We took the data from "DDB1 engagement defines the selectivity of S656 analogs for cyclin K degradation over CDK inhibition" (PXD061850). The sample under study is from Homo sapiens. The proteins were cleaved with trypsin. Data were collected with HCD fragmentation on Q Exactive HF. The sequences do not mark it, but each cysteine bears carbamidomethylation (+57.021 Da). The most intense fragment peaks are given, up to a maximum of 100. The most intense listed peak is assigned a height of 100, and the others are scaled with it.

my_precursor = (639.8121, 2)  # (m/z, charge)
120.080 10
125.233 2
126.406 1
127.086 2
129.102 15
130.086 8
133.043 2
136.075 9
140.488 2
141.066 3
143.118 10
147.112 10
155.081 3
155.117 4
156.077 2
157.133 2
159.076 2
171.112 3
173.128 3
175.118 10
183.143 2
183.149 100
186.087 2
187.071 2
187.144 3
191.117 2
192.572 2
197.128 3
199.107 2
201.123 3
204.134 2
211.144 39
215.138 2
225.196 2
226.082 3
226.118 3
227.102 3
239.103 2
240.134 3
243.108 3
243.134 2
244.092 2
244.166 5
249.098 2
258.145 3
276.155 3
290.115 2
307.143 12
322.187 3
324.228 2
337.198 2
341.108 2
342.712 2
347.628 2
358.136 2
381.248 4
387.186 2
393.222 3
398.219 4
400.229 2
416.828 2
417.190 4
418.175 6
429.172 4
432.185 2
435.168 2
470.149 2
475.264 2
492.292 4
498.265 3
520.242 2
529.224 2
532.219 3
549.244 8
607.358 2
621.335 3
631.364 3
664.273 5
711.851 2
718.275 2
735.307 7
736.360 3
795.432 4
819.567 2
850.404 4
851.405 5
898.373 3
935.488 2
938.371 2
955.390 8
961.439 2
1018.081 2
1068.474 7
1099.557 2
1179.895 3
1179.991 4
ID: [Delta:H(2)C(2)]-ALLGYADNQCK - highly likely
Modifications: an acetaldehyde adduct on the N-terminus
Mass error: +1.7 ppm
Matched intensity: 61%
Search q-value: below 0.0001
From protein: Glyoxalase domain-containing protein 4 (GLOD4, Q9HC38)
Species: Homo sapiens
What each peak is: 147.112: y1+, 307.143: y2+, 549.244: y4+, 664.273: y5+, 735.307: y6+, 898.373: y7+, 955.390: y8+, 1068.474: y9+, 211.144: b2+, 324.228: b3+, 381.248: b4+, 129.102: y1-H2O+, 130.086: y1-NH3+, 290.115: y2-NH3+, 417.190: y3-H2O+, 418.175: y3-NH3+, 532.219: y4-NH3+, 718.275: y6-NH3+, 938.371: y8-NH3+, 183.149: a2+, 143.118: int. LG-CO, 159.076: int. AD-CO, 171.112: int. LG, 187.071: int. AD, 243.108: int. NQ, 358.136: int. DNQ, 429.172: int. ADNQ, 133.043: imm. C(cam), 136.075: imm. Y